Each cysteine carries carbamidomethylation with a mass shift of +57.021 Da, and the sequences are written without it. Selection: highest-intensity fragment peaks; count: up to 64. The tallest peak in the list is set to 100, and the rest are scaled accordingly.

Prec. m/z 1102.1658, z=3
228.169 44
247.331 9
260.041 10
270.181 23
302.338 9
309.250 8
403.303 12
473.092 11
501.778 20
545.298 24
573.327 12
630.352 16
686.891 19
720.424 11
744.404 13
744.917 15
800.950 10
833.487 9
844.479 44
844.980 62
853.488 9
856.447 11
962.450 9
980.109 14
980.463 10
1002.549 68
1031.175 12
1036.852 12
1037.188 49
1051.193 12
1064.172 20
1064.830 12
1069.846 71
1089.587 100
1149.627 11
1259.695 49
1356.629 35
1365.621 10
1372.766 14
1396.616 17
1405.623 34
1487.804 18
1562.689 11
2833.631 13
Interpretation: not identified
Measured neutral mass: 3303.476 Da

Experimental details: The sample is from Arabidopsis thaliana. Instrument used: Q Exactive.